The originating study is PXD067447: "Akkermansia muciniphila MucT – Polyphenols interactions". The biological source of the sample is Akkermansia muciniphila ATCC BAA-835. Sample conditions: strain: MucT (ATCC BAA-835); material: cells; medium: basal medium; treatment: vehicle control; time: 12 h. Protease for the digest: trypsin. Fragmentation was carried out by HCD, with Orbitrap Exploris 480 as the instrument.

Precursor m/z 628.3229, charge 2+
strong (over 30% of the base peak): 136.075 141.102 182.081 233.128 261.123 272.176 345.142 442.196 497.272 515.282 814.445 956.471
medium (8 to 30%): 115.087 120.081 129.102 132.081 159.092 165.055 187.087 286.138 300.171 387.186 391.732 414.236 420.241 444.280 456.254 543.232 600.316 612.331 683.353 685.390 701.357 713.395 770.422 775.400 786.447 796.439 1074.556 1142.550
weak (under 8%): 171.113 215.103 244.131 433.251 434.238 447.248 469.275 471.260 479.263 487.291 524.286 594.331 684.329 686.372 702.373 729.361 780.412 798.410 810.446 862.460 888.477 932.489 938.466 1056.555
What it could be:
- LWKDGLTPYY, probability 99%
Chemical formula: C62H86N12O16 | Calculated mass: 1254.6285 Da | Precursor mass error: +2.2 ppm | Intensity explained: 62% | Neutral mass: 1254.631 Da | Order not fixed by the main ion series: K3-G5
Peak labels: 182.081 (y1); 345.142 (y2); 442.196 (y3); 956.471 (y8); 1142.550 (y9); 300.171 (b2); 600.316 (b5); 713.395 (b6); 814.445 (b7); 456.254 (b8++); 1074.556 (b9); 938.466 (y8-H2O); 796.439 (b7-H2O); 447.248 (b8-H2O++); 1056.555 (b9-H2O); 272.176 (a2); 786.447 (a7); 171.113 (internal-GL); 233.128 (internal-PY-CO); 244.131 (internal-KD); 261.123 (internal-PY); 286.138 (internal-DGL); 387.186 (internal-DGLT); 414.236 (internal-KDGL); 136.075 (immonium Y); 159.092 (immonium W)